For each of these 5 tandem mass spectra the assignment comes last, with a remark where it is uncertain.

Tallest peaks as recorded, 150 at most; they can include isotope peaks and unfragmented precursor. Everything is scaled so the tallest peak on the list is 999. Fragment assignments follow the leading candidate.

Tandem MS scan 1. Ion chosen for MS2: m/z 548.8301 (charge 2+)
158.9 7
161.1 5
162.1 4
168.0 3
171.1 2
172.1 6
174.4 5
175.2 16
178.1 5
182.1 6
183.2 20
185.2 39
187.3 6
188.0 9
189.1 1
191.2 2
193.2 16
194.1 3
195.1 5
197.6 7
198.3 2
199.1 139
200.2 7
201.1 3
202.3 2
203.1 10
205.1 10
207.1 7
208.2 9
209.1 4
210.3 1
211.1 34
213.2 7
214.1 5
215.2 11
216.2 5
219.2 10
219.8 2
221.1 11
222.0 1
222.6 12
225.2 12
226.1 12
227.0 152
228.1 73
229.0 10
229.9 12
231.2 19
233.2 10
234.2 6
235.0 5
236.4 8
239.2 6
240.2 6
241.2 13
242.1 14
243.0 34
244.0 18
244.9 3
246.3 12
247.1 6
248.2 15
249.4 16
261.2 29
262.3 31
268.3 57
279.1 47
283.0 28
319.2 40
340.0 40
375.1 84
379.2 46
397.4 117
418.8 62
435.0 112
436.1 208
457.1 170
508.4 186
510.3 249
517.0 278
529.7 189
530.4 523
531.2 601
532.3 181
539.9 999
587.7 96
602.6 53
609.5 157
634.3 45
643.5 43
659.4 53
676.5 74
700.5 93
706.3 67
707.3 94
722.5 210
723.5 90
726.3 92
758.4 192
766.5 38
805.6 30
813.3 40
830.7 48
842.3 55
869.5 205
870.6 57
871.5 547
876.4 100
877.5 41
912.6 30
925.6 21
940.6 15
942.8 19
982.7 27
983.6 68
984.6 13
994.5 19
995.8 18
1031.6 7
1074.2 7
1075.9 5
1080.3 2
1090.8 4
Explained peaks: 268.3 [y2], 397.4 [y3], 510.3 [y4], 609.5 [y5], 722.5 [y6], 869.5 [y7], 983.6 [y8], 375.1 [b3], 700.5 [b6], 379.2 [y3-H2O], 211.1 [b2-NH3], 925.6 [b8-NH3], 539.9 [precursor-H2O++], 723.5 [y6 M+1], 870.6 [y7 M+1], 984.6 [y8 M+1]
Rank 1: INM(ox)LVIELK(+8) - 99%
Calculated monoisotopic mass: 1095.6453 Da
Precursor error: +0.3 ppm
Intensity explained: 31%
Bonds covered: 7 of 8
Species: Homo sapiens
Residues whose order the peaks leave open: L8-K9

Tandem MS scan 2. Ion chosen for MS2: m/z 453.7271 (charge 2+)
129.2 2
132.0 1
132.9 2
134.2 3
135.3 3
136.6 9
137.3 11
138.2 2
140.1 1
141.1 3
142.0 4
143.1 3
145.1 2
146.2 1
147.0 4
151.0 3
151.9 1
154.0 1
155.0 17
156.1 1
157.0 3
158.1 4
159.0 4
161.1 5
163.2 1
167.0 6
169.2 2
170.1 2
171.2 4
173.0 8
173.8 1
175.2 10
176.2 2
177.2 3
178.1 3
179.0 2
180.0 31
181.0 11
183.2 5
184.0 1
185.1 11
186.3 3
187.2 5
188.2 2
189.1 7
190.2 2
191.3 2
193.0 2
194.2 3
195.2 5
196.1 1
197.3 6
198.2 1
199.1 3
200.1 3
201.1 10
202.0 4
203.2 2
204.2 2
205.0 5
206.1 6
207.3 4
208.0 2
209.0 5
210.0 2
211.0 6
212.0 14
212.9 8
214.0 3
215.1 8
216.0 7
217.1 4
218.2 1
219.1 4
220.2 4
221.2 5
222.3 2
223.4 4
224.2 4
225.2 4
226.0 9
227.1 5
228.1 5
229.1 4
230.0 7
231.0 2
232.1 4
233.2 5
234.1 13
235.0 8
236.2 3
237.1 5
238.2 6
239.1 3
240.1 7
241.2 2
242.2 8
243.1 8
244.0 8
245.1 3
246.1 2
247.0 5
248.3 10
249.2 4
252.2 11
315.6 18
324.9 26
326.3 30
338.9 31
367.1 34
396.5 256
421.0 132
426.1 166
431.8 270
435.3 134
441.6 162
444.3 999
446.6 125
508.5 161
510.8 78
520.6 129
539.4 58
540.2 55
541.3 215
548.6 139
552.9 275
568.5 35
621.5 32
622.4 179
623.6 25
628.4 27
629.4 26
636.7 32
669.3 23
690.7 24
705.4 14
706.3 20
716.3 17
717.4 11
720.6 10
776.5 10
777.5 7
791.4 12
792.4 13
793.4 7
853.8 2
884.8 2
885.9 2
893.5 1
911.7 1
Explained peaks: 367.1 [y3], 338.9 [b4], 444.3 [precursor-H2O++]
Rank 1: SPGPGSGGER(+6) - 80%

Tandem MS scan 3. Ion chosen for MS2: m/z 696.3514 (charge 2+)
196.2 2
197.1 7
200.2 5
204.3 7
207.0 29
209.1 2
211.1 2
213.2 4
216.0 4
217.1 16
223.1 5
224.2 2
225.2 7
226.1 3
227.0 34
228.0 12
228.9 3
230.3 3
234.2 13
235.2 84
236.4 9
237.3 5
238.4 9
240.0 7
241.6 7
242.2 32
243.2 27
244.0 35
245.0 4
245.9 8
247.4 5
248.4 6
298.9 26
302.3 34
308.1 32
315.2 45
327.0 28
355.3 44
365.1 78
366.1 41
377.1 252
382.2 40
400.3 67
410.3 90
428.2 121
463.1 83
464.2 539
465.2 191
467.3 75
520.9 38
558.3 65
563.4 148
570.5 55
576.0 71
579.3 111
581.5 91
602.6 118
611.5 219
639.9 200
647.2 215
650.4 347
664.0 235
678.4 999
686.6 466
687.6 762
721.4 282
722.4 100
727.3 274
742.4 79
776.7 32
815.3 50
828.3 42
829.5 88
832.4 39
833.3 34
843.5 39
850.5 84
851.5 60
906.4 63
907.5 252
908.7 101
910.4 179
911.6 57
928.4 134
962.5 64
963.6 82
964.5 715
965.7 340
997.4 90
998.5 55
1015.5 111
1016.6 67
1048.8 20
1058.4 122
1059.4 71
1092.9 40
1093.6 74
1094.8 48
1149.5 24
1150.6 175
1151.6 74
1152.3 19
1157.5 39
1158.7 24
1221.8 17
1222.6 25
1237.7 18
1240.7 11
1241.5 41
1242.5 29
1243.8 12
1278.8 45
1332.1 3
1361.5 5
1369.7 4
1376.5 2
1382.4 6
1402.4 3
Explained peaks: 377.1 [y3], 464.2 [y4], 563.4 [y5], 650.4 [y6], 721.4 [y7], 850.5 [y8], 907.5 [y9], 964.5 [y10], 1093.6 [y11], 1150.6 [y12], 611.5 [y13++], 1278.8 [y14], 639.9 [y14++], 242.2 [b3], 428.2 [b5], 742.4 [b9], 829.5 [b10], 928.4 [b11], 1015.5 [b12], 1241.5 [b14], 832.4 [y8-H2O], 410.3 [b5-H2O], 467.3 [b6-H2O], 910.4 [b11-H2O], 997.4 [b12-H2O], 400.3 [a5], 687.6 [precursor-H2O++], 465.2 [y4 M+1], 722.4 [y7 M+1], 911.6 [b11-H2O M+1], 998.5 [b12-H2O M+1], 1016.6 [b12 M+1], 1094.8 [y11 M+1], 1151.6 [y12 M+1], 1242.5 [b14 M+1]
Rank 1: LGAGEGGEASVSPEK(+4) - 99%
Calculated monoisotopic mass: 1390.6878 Da
Precursor error: +0.3 ppm
Intensity explained: 54%
Bonds covered: 13 of 14
Species: Homo sapiens
Residues whose order the peaks leave open: P13-E14

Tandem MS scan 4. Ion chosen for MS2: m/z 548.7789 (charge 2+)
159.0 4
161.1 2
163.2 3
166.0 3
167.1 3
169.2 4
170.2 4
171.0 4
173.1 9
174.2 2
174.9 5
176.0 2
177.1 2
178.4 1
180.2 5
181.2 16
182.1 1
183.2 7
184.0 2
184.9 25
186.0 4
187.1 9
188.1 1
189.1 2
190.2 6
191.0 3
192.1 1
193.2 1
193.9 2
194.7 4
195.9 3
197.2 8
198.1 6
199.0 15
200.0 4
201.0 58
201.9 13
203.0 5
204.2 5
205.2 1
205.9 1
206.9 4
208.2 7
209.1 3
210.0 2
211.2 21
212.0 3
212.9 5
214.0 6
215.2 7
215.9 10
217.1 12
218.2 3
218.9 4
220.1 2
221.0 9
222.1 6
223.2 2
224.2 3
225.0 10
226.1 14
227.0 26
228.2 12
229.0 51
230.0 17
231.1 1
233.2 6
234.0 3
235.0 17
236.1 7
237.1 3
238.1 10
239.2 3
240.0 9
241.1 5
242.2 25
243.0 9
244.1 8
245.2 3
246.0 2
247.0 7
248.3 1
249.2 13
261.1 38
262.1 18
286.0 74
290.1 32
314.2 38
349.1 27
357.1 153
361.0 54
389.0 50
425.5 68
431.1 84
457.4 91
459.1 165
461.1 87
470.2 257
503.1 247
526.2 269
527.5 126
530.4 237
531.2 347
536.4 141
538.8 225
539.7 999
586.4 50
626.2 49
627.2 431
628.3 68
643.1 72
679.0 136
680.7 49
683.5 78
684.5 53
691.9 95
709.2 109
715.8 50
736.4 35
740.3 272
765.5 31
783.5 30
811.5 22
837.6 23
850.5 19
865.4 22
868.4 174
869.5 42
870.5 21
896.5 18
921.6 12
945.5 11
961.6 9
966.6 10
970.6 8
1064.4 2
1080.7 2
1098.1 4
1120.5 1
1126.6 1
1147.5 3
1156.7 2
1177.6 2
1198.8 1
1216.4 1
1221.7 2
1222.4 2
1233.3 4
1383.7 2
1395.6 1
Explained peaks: 314.2 [y2], 526.2 [y4], 627.2 [y5], 740.3 [y6], 811.5 [y7], 868.4 [y8], 229.0 [b2], 286.0 [b3], 357.1 [b4], 470.2 [b5], 783.5 [b8], 211.2 [b2-H2O], 201.0 [a2], 539.7 [precursor-H2O++], 628.3 [y5 M+1], 869.5 [y8 M+1]
Rank 1: DLGALTPDER(+10) - 99%
Calculated monoisotopic mass: 1095.5436 Da
Precursor error: -0.3 ppm
Intensity explained: 46%
Bonds covered: 6 of 9
Species: Homo sapiens
Residues whose order the peaks leave open: D1-L2, P7-D8, E9-R10

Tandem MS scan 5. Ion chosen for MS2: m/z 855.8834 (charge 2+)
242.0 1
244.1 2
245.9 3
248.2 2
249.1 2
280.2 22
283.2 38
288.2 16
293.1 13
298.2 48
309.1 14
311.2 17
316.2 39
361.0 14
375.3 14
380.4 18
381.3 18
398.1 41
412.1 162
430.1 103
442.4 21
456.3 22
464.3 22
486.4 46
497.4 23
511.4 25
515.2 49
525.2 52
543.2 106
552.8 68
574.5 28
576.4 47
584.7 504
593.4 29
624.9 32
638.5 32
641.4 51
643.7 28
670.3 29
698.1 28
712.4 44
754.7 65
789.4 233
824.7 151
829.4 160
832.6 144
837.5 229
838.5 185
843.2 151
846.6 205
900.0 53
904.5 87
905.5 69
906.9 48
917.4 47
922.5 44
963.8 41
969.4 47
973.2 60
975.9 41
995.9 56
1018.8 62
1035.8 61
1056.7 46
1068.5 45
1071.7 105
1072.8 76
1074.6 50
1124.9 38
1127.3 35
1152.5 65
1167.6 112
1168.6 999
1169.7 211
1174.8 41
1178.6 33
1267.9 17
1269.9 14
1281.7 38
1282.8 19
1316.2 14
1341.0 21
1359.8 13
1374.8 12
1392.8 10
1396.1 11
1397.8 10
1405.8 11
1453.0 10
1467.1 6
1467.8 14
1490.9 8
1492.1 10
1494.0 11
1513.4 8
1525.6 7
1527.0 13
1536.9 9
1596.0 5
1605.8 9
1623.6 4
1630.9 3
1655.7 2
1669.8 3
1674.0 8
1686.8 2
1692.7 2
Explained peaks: 789.4 [y6], 1071.7 [y9], 1168.6 [y10], 584.7 [y10++], 1281.7 [y11], 641.4 [y11++], 316.2 [b2], 430.1 [b3], 543.2 [b4], 922.5 [b8], 843.2 [y7-NH3], 298.2 [b2-H2O], 412.1 [b3-H2O], 525.2 [b4-H2O], 904.5 [b8-H2O], 515.2 [a4], 846.6 [precursor-H2O++], 1072.8 [y9 M+1], 1169.7 [y10 M+1], 1282.8 [y11 M+1]
Rank 1: EWNLPPNAPAC(cam)M(ox)ER(+10) - 99%
Calculated monoisotopic mass: 1709.7529 Da
Precursor error: -0.4 ppm
Intensity explained: 52%
Bonds covered: 5 of 13
Species: Homo sapiens
Residues whose order the peaks leave open: E1-W2, P6-A8, P9-R14

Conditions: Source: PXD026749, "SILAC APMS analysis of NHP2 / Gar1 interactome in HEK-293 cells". The material is from Homo sapiens. Affinity purification coupled to triple SILAC quantification was used to map the interactomes of the box H/ACA RNP core proteins NHP2 and GAR1 in human cells, to identify assembly intermediates and associated factors. GFP-tagged baits were induced for 3 h in stable cell lines, and GFP-Trap immunoprecipitates from differently labelled control and bait cells were pooled and analysed together. The digestion used trypsin. Source instrument: LTQ Orbitrap Elite. Fragments were measured at unit resolution, so match them within 0.5 m/z.